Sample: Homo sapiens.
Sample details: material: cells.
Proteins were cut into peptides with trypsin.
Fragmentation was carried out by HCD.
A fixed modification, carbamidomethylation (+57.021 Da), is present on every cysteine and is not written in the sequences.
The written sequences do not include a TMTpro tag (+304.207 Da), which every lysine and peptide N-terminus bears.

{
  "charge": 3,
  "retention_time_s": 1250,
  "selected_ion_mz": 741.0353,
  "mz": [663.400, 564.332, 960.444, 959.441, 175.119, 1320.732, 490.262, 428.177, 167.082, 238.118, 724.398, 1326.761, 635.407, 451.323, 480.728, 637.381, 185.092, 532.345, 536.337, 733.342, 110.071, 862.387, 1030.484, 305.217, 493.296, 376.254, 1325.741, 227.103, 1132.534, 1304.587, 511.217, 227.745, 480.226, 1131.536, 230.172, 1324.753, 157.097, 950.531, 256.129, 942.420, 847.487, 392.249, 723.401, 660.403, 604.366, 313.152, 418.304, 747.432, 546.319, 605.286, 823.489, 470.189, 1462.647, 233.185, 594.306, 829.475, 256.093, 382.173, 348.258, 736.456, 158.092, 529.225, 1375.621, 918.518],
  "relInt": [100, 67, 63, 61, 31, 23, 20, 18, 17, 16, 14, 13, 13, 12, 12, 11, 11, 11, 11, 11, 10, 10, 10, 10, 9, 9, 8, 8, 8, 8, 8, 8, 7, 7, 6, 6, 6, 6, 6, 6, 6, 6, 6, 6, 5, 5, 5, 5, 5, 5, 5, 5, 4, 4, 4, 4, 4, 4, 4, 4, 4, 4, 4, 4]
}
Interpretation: STAVPSAGDTAPEQDSVER
Probability: 99%
Also possible: none
Bond coverage: 14 of 18 | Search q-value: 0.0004 | Source protein: Chromosome transmission fidelity protein 18 homolog (CHTF18, Q8WVB6) | Position in protein: 924-942 | Measured neutral mass: 2220.084 Da | Residues the ladder does not order: P5-S6, G8-D9, S16-E18
What each peak is:
663.400: b4
564.332: b3
960.444: y8 M+1
959.441: y8
175.119: y1
490.262: y4
428.177: PSAGD internal
167.082: PS-18 internal
238.118: PSA-18 internal
635.407: a4
185.092: PS internal
536.337: a3
733.342: y6
862.387: y7
1030.484: y9
305.217: tag ion
493.296: b2
227.103: PE internal
1132.534: y10 M+1
480.226: y8^2+
1131.536: y10
157.097: PS-28 internal
256.129: PSA internal
942.420: y8-17
847.487: b6
392.249: b1
313.152: PSAG internal
546.319: b3-18
605.286: y5
470.189: PEQD internal
829.475: b6-18
158.092: y1-17
529.225: PSAGDT internal
918.518: b7
Further peaks fit a co-eluting peptide: AGVQSVGEK (2+, m/z 741.94): y1 451.323, b3 532.345, y3 637.381, b4 660.403, y4 736.456, b5 747.432, y5 823.489